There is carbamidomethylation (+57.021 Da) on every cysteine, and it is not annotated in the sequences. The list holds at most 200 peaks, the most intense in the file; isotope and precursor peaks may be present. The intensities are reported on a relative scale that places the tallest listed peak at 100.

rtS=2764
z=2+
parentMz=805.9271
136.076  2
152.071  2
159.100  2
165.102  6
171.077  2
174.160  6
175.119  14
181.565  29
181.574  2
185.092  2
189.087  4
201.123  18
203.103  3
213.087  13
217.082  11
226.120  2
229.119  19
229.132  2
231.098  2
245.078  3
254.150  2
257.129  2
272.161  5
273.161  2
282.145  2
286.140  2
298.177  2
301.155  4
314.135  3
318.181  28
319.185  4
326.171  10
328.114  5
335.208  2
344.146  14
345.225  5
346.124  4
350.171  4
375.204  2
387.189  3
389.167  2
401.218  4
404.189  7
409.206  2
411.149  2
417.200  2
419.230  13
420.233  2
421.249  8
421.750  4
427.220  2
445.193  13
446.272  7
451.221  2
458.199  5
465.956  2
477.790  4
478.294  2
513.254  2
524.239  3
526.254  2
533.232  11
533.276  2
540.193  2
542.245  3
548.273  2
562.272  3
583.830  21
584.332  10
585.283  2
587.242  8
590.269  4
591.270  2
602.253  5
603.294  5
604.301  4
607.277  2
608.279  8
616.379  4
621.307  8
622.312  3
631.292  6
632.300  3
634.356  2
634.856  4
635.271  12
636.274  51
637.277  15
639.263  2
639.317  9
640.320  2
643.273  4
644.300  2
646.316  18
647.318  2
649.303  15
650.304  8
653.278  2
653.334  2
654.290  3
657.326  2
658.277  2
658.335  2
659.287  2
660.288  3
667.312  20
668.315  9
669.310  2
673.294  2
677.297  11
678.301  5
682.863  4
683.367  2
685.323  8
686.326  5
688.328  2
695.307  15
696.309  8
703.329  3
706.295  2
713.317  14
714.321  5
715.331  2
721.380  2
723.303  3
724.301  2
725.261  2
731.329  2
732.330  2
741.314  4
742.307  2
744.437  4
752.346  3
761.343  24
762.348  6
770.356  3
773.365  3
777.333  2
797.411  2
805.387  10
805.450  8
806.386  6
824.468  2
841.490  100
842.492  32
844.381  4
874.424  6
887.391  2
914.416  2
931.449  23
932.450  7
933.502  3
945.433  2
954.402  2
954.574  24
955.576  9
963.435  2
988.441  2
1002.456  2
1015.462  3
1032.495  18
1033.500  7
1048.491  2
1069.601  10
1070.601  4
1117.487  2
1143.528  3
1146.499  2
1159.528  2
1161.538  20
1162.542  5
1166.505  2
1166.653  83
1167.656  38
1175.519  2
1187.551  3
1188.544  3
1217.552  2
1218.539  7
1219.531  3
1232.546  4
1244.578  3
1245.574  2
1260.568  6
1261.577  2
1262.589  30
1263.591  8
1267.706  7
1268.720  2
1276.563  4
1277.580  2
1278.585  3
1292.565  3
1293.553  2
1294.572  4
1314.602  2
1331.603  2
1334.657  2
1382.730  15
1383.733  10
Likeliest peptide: VEDTPDLPQK[Acetyl]TGIR, very high
Modifications: acetylation on K10
Molecular formula: C69H115N19O25
Monoisotopic mass: 1609.8312 Da
Matched intensity: 39%
Cleavages seen: 11 of 13
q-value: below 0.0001
From protein: Sulfite reductase [NADPH] subunit beta (MET5, P47169)
Residues whose order the peaks leave open: V1-E2, G12-I13
Peak labels: [(175.119, "y1"), (201.123, "a2"), (229.119, "b2"), (254.150, "int(TGI-H2O)"), (272.161, "int(TGI)"), (273.161, "int(TGI) isotope"), (314.135, "int(DTP)"), (326.171, "int(PDL)"), (328.114, "int(EDT-H2O)"), (344.146, "b3"), (345.225, "y3"), (346.124, "int(EDT)"), (417.200, "a4"), (421.249, "y7^2+"), (421.750, "y7^2+ isotope"), (427.220, "int(TPDL)"), (445.193, "b4"), (446.272, "y4"), (477.790, "y8^2+"), (478.294, "y8^2+ isotope"), (524.239, "b5-H2O"), (542.245, "b5"), (583.830, "y10^2+"), (584.332, "y10^2+ isotope"), (616.379, "y5"), (634.356, "y11^2+"), (639.263, "b6-H2O"), (682.863, "y12-H2O^2+"), (683.367, "y12-H2O^2+ isotope"), (744.437, "y6"), (752.346, "b7-H2O"), (770.356, "b7"), (797.411, "precursor-NH3^2+"), (824.468, "y7-NH3"), (841.490, "y7"), (842.492, "y7 isotope"), (954.574, "y8"), (955.576, "y8 isotope"), (1069.601, "y9"), (1070.601, "y9 isotope"), (1166.653, "y10"), (1167.656, "y10 isotope"), (1267.706, "y11"), (1268.720, "y11 isotope"), (1382.730, "y12"), (1383.733, "y12 isotope")]

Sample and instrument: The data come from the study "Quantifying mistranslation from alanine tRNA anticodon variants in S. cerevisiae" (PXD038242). The sample was prepared from Saccharomyces cerevisiae. Digest: trypsin. Which instrument and fragmentation? Orbitrap Eclipse and HCD.